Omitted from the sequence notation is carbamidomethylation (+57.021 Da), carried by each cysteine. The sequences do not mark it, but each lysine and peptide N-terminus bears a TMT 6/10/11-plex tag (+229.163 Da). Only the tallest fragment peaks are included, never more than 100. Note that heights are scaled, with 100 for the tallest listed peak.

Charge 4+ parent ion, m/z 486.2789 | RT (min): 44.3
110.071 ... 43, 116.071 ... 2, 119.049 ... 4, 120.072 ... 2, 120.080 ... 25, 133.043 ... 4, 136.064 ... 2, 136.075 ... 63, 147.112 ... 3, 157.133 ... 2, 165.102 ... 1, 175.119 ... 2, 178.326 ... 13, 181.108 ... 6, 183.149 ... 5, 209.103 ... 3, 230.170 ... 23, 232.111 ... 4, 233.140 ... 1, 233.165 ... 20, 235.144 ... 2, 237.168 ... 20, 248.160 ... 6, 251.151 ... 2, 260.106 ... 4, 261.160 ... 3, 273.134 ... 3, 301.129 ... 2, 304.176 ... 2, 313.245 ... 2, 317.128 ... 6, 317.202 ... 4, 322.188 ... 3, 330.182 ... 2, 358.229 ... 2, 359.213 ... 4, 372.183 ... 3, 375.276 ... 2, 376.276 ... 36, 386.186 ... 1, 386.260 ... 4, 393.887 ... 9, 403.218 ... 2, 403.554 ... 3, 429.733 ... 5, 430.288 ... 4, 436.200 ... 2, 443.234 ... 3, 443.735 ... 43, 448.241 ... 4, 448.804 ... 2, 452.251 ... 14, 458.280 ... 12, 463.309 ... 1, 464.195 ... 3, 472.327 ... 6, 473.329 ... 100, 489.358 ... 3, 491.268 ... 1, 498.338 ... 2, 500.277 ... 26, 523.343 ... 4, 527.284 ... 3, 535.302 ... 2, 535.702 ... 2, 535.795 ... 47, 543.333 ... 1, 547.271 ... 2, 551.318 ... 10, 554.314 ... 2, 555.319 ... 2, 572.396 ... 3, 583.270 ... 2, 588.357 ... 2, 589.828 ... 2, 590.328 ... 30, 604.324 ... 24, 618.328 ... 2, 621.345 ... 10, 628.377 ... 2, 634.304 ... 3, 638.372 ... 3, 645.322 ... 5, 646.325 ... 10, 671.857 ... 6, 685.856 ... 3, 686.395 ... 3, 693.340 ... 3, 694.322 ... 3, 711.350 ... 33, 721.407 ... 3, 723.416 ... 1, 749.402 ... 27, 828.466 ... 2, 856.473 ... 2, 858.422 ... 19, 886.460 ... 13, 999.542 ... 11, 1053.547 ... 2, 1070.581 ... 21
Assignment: EVYQHLAHYVPK (99%)
Chemical formula: C86[13C]8H142N20[15N]2O22 | Precursor mass error: -0.7 ppm | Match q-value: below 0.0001 | Protein's organism: Homo sapiens | Observed mass: 1941.086 Da | Residues whose order the peaks leave open: none
Peak annotations:
- imm H, 110.071
- imm Y, 136.075
- internal AH-CO, 181.108
- internal AH, 209.103
- tag ion, 230.170
- y(2)(2+), 237.168
- internal HL, 251.151
- internal HY-CO, 273.134
- internal HY, 301.129
- internal HLA, 322.188
- b(1), 359.213
- y(1), 376.276
- b(8)(3+), 403.218
- b(8)(3+) M+1, 403.554
- a(2), 430.288
- b(5)(2+), 443.735
- b(2), 458.280
- y(2), 473.329
- b(6)-H2O(2+), 491.268
- b(6)(2+), 500.277
- b(7)-NH3(2+), 527.284
- b(7)(2+), 535.795
- y(3), 572.396
- b(8)(2+), 604.324
- b(3), 621.345
- b(9)(2+), 685.856
- a(4), 721.407
- b(4), 749.402
- b(5), 886.460
- b(6), 999.542
- b(7)-NH3, 1053.547
- b(7), 1070.581

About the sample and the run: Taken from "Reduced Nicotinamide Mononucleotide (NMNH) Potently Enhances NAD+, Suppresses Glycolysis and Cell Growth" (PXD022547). The specimen is from Homo sapiens. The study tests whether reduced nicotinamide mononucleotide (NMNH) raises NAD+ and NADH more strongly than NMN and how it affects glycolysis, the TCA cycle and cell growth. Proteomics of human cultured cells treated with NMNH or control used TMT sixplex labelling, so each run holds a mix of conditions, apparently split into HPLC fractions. Experimental condition: material: cultured cells. Proteolytic enzyme: trypsin. Mass spectrometer: Orbitrap Fusion Lumos. Fragmentation method: HCD.